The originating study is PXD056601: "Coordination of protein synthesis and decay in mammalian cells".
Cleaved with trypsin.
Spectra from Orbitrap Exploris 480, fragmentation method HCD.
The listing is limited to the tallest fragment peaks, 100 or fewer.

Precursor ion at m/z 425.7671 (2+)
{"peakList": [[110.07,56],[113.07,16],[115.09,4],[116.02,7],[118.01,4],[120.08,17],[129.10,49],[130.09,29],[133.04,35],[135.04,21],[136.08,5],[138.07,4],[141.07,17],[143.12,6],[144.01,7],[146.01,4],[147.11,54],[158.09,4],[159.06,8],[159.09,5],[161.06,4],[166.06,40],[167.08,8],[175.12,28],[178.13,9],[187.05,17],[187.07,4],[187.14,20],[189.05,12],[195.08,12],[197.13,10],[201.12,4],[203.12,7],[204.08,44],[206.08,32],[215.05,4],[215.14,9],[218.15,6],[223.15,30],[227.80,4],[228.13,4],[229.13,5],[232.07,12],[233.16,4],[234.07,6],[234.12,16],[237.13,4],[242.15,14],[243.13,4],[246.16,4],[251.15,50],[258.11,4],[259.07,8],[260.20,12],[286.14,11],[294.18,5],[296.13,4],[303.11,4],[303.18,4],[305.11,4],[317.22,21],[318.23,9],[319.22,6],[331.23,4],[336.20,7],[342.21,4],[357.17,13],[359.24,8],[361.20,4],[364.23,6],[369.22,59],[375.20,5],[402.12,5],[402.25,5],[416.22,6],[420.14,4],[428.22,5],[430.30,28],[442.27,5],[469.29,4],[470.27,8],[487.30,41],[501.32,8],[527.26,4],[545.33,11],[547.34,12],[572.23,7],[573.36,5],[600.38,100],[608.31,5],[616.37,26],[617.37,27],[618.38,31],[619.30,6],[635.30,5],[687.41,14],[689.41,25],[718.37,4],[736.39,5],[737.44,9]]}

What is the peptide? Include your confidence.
{"LHIQLAR": "high, 85%", "IHLQIAR": "very low, 10%"}
The sequence fits with Ile and with Leu.

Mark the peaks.
y1 175.12 | y2 246.16 | y3 359.24 | y4 487.30 | y5 600.38 | y6 737.44 | y6++ 369.22 | b2 251.15 | b3 364.23 | y1-NH3 158.09 | y2-NH3 229.13 | y3-NH3 342.21 | y4-H2O 469.29 | y4-NH3 470.27 | a2 223.15 | imm H 110.07

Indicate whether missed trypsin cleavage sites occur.
None were missed.

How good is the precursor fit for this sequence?
The error is +1.4 ppm, given a calculated m/z of 425.7665.